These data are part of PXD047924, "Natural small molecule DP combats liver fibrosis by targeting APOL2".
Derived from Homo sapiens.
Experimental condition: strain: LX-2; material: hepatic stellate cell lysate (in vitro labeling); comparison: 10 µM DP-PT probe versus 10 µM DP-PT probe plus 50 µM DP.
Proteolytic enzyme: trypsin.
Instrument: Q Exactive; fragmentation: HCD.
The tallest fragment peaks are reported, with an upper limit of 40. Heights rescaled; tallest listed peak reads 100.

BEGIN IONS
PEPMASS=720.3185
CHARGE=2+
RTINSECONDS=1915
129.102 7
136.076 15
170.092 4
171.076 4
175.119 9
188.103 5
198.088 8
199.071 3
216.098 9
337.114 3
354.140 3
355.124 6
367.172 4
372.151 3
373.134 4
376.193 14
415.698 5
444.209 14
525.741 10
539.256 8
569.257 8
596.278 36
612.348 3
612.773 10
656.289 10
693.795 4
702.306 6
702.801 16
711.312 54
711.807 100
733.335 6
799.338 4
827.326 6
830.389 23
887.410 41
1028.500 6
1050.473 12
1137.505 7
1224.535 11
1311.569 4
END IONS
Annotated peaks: 175.119 -> y(1), 376.193 -> y(4), 539.256 -> y(5), 596.278 -> y(6), 733.335 -> y(7), 367.172 -> y(7)²⁺, 830.389 -> y(8), 415.698 -> y(8)²⁺, 887.410 -> y(9), 444.209 -> y(9)²⁺, 1050.473 -> y(10), 525.741 -> y(10)²⁺, 1137.505 -> y(11), 569.257 -> y(11)²⁺, 1224.535 -> y(12), 612.773 -> y(12)²⁺, 1311.569 -> y(13), 656.289 -> y(13)²⁺, 216.098 -> b(2), 198.088 -> b(2)-H2O, 199.071 -> b(2)-NH3, 372.151 -> b(4)-H2O, 373.134 -> b(4)-NH3, 827.326 -> b(8)-NH3, 188.103 -> a(2), 711.312 -> prec-H2O²⁺, 711.807 -> prec-NH3²⁺, 136.076 -> imm. Y
Potential peptides:
* QSSSYGPHGYGSGR [99%]
PTMs: none | Molecular formula: C60H86N20O22 | Precursor mass error: -0.1 ppm | Backbone bonds with an ion: 11 of 13 | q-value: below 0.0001 | Protein: Hornerin (HRNR, Q86YZ3) | Taxon: Homo sapiens | Precursor neutral mass: 1438.622 Da